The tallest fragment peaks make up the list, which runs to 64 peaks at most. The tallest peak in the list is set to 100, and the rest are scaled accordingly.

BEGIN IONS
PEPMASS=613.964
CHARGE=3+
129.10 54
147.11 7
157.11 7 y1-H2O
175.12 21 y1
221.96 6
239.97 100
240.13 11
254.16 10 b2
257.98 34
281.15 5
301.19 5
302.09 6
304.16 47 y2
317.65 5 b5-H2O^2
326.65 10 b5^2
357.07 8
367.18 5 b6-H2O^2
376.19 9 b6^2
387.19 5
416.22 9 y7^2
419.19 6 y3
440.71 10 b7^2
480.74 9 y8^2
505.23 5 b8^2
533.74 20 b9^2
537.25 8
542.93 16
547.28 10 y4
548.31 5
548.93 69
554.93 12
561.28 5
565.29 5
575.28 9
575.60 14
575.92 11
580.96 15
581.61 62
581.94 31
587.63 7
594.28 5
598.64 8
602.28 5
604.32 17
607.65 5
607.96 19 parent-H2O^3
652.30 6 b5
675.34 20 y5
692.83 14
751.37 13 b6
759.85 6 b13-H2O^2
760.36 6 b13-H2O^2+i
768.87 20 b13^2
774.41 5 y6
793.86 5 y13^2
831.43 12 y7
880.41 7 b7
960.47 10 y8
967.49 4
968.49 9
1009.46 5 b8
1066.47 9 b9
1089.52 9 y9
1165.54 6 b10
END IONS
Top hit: RPHC(cam)TVEEGVQKDER
Probability: 0.99
Modifications: carbamidomethylation on C4 | Elemental formula: C74H122N26O27S | Theoretical neutral mass: 1838.8693 Da | Explained intensity: 37% | Protein's organism: Mus musculus | Observed mass: 1838.870 Da | Order not fixed by the main ion series: R1-P2, H3-T5

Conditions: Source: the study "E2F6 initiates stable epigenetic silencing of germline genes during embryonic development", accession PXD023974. The sample is from Mus musculus. The sample: strain: E14TG2a embryonic stem cells; material: nuclear extract; genotype: 3xHA-E2F6 expressing; treatment: anti-HA immunoprecipitation. What were the spectra measured on? Q Exactive Plus.